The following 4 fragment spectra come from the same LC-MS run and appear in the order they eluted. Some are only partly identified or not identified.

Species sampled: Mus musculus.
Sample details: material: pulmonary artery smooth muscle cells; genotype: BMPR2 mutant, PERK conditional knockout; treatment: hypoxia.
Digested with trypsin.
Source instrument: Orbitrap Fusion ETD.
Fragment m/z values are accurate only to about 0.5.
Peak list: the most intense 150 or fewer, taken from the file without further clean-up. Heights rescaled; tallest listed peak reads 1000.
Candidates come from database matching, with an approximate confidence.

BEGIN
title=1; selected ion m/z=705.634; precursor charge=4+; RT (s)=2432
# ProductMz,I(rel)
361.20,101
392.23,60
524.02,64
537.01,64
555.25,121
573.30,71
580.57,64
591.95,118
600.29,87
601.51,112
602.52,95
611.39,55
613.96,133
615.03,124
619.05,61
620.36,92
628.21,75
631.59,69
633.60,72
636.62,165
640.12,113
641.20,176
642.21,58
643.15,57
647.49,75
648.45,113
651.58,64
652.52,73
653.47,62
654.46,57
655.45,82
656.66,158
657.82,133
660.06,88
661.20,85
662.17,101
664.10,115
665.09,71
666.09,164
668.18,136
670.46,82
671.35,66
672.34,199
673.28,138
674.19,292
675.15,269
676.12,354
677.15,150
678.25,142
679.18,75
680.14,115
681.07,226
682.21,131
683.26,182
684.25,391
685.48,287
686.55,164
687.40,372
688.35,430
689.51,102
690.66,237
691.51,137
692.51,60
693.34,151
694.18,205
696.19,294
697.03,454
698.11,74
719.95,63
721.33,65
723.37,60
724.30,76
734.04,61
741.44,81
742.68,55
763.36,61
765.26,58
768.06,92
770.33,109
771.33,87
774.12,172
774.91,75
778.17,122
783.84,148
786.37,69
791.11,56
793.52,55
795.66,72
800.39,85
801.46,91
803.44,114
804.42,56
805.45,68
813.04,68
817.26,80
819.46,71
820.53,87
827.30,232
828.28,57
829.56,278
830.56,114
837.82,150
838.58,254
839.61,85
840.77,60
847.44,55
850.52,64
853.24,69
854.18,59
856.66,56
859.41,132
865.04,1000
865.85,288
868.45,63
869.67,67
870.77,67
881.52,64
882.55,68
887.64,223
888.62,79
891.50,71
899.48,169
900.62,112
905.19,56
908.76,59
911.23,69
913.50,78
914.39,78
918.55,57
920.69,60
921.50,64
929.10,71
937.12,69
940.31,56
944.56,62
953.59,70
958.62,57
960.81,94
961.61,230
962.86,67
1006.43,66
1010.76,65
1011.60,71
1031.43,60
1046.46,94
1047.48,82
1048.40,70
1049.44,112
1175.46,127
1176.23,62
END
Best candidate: VKNEESLVFVQTDKPIYKPEQTVK
Confidence: 99%
Runners-up: n/a
Labelled peaks:
- 600.29: b5+
- 687.40: b6+
- 688.35: b12++
- 774.12: y13++
- 800.39: b7+
- 829.56: y7+
- 830.56: y7+ iso1
- 865.04: y22+++
- 887.64: y15++
- 899.48: b8+
- 900.62: b8+ iso1
- 1046.46: b9+
- 1175.46: y20++

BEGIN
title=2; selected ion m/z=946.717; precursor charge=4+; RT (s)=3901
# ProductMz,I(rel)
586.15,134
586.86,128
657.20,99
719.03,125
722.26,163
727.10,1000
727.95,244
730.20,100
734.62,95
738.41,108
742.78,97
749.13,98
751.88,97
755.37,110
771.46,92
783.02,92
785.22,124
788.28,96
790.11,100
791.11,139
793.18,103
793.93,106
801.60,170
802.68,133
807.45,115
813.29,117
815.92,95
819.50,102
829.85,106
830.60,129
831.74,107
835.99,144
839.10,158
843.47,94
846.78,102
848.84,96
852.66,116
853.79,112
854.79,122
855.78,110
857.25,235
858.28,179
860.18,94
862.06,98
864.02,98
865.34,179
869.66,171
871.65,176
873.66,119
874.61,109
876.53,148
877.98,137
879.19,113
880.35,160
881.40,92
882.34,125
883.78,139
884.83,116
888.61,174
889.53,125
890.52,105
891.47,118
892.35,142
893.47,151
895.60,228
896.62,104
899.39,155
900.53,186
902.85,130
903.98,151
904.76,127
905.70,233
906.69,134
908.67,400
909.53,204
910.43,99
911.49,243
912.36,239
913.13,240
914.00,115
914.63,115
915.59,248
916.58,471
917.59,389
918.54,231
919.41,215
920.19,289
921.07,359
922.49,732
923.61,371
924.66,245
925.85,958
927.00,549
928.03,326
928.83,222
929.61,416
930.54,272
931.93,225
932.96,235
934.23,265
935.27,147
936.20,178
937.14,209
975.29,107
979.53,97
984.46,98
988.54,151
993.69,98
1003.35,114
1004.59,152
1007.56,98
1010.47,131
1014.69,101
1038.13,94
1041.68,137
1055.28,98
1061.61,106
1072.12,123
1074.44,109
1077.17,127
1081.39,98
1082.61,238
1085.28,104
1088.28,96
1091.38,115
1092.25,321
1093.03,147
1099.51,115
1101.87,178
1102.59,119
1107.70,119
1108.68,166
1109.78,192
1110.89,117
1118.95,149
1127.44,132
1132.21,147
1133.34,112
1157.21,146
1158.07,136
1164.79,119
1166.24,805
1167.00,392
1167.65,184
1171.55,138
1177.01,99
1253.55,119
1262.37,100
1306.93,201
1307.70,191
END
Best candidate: AKQVMSVVQDEESGLPFEAGVEPPSPASPDSVTELR picked at isotope +1
Confidence: 35%
Runners-up: n/a
Labelled peaks:
- 727.10: y14++
- 819.50: y7+
- 843.47: b8+
- 916.58: y8+
- 1074.44: y10+
- 1166.24: b22++
- 1171.55: y11+

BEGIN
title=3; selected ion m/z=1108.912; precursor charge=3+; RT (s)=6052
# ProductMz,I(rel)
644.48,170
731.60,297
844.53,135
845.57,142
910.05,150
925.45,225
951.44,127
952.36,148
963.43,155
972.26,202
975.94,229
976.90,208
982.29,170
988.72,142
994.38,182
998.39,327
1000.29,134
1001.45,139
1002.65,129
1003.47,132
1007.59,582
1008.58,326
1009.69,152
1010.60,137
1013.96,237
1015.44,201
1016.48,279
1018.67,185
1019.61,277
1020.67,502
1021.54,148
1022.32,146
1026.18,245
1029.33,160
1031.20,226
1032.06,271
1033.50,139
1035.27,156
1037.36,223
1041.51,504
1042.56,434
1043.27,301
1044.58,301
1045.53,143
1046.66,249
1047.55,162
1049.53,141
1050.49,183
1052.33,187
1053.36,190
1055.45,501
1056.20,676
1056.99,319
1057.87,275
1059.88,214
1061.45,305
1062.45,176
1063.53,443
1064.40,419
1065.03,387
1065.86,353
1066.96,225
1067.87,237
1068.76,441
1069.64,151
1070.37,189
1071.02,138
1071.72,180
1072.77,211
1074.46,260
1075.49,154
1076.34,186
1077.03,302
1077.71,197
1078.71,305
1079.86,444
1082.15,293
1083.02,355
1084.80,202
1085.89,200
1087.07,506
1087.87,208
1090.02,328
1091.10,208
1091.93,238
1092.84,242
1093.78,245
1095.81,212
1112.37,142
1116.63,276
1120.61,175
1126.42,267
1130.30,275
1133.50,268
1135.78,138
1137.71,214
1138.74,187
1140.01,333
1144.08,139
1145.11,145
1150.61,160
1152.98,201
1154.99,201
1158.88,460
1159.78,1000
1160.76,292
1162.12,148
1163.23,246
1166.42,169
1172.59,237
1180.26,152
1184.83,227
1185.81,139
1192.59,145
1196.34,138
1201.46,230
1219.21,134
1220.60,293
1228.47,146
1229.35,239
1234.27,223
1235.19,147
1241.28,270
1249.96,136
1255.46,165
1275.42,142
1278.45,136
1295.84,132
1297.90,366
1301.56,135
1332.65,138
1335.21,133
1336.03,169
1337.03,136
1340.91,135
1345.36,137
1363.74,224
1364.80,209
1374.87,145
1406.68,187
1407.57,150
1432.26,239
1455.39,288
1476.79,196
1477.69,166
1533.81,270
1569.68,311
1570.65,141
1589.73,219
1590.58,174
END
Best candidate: LGGGMPGLGQGPPTDAPAVDTAEQVYISSLALLK picked at isotope +1
Confidence: 45%
Runners-up: LGGGMPGLGQGPPTDAPAVDTAEQ(+0.98)VYISSLALLK, probability 25%
Labelled peaks (top candidate):
- 644.48: y6+
- 731.60: y7+
- 844.53: y8+
- 925.45: b11+
- 1007.59: y9+
- 1008.58: y9+ iso1
- 1158.88: b25++
- 1220.60: b14+
- 1340.91: b28++
- 1363.74: y12+
- 1364.80: y12+ iso1
- 1406.68: b16+
- 1407.57: b16+ iso1

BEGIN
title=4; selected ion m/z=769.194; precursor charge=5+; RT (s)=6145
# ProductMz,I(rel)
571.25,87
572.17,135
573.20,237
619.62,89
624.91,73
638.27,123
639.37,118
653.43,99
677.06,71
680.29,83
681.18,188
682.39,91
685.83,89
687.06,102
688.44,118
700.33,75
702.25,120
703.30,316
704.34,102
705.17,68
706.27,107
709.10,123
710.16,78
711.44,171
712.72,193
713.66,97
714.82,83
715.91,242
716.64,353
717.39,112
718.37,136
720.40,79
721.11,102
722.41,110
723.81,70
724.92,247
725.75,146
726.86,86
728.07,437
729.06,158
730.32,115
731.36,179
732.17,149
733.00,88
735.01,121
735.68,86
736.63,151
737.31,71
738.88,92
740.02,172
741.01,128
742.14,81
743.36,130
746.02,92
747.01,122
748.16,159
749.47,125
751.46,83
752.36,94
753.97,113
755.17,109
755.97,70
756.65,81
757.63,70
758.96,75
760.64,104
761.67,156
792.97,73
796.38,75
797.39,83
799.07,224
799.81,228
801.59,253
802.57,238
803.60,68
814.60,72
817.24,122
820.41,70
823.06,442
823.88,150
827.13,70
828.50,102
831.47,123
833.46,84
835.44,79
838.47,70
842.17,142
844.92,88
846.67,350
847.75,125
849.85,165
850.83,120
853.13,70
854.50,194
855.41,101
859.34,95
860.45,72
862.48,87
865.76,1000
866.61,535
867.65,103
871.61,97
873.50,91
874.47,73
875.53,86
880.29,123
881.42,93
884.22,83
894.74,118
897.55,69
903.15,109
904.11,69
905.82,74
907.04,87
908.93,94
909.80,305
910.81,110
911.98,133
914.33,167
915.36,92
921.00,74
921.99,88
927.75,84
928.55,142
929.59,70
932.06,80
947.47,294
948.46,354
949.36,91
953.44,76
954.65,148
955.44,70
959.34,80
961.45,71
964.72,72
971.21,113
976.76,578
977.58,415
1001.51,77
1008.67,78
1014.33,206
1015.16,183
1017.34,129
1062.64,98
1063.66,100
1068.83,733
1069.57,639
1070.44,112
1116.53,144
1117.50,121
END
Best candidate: VVDNPIYLSDMGAALTGAESHELQDVLEETNILKR picked at isotope +1
Confidence: 40%
Runners-up: VAATPGGRVGLLLFHRLC(+57.02)PAEQPGVSLC(+57.02)C(+57.02)GPAESHK, probability 35%
Labelled peaks (top candidate):
- 638.27: b6+
- 728.07: y19+++
- 823.06: y22+++
- 846.67: y23+++
- 865.76: y24+++
- 873.50: y7+
- 976.76: y27+++
- 1001.51: b9+
- 1068.83: y29+++
- 1116.53: b10+
- 1117.50: b10+ iso1